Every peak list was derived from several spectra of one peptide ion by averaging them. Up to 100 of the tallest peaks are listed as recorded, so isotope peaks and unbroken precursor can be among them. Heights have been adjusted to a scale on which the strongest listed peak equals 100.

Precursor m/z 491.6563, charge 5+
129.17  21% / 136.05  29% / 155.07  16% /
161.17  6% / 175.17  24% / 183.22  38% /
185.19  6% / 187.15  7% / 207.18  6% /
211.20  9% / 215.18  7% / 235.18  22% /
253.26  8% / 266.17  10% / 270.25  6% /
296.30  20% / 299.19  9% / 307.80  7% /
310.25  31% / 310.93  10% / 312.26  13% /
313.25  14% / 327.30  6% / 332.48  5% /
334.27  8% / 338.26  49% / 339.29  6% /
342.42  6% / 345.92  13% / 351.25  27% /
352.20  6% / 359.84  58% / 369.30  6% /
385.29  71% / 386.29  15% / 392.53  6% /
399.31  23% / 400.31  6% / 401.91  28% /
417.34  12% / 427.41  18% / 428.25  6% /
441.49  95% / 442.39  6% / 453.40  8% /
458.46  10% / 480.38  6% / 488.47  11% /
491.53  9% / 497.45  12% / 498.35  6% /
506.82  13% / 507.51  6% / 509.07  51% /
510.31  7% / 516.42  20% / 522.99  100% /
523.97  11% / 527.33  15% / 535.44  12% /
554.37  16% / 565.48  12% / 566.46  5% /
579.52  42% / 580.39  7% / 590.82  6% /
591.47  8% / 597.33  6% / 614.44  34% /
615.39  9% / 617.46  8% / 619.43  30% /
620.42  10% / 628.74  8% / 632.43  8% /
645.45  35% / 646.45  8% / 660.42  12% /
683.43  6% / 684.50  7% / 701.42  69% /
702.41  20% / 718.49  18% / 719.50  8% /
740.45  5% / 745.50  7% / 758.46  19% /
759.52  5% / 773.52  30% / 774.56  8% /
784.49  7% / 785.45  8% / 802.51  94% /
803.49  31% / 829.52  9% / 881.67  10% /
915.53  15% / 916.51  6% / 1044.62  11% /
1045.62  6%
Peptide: LRDPHVYYLVEGPITSSQSHR - 0.99
Formula: C109H168N32O33
Monoisotopic mass: 2453.2452 Da
Bond coverage: 17 of 20
Marked peaks:
y1 +R	175.17
y2 +H	312.26
y3 +S	399.31
y4 +Q	527.33
y5 +S	614.44
y5^2	307.80
y6 +S	701.42
y7 +T	802.51
y7^2	401.91
y8 +I	915.53
y8^2	458.46
y9^2 +P	506.82
y10^2 +G	535.44
b2 +LR	270.25
b3 +D	385.29
b5 +PH	619.43
b5^2	310.25
b6 +V	718.49
b6^2	359.84
b7 +Y	881.67
b7^2	441.49
b8 +Y	1044.62
b8^2	522.99
b9^2 +L	579.52
y5-NH3	597.33
y6-H2O	683.43
y7-H2O	784.49
y7-NH3	785.45
b2-NH3	253.26
prec-H2O^5	488.47
b3 13C	386.29
y3 13C	400.31
y5 13C	615.39
b5 13C	620.42
y6 13C	702.41
b6 13C	719.50
y7 13C	803.49
y8 13C	916.51
b8 13C	1045.62

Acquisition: Biological source: Zea mays. Fragmentation was carried out by HCD. Fragment masses are of low resolution, good to about 0.5 m/z.